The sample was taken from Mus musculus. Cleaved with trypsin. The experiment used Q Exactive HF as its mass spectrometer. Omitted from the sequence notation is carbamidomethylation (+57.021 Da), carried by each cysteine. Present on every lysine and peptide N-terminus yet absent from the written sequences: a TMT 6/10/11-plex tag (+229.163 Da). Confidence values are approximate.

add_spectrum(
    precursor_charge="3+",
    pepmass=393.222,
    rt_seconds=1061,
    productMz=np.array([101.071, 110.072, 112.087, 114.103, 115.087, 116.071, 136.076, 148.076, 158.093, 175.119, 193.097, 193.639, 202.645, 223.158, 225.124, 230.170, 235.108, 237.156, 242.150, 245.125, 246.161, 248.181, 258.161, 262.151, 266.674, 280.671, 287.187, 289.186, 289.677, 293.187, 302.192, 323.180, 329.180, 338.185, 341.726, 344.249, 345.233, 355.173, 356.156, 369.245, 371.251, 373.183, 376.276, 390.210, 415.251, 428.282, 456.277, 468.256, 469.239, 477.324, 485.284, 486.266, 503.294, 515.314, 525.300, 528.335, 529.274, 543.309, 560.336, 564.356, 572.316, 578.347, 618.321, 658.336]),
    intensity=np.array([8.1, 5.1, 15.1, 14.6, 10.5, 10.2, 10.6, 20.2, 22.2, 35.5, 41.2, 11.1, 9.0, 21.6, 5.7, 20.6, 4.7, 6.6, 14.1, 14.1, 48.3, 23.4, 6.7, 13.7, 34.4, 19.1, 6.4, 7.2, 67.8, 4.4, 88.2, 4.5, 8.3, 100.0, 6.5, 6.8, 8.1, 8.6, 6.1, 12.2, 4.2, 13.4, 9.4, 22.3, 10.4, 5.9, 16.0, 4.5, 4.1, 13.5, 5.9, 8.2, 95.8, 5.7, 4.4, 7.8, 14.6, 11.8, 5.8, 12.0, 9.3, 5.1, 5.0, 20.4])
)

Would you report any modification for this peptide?
Yes, record deamidation on N4.

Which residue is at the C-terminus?
Arginine (R).

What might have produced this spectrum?
RSSN[Deamidated]LQSR, probability 0.99

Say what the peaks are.
b4²⁺	338.185
y4	503.294
y1	175.119
y3	390.210
y1-NH3	158.093
cleaved tag	230.170
b4-NH3	658.336
b3²⁺	280.671
b2-NH3	456.277
R-NH3 immonium	112.087
y2-NH3	245.125
y2	262.151
y3-NH3	373.183
b3-NH3	543.309
b1²⁺	193.639
b4-H2O²⁺	329.180
y4-NH3	486.266
Q immonium	101.071
b2²⁺	237.156
y4-H2O	485.284
b3	560.336
y5	618.321

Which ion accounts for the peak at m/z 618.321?
m/z: 618.321 | Ion: y5 | Description: the last 5 residues (NLQSR), charge 1+

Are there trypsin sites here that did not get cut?
1 missed, following R1.

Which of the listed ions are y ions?
y1, y2, y3, y4 and y5.

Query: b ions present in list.
b1, b2, b3 and b4.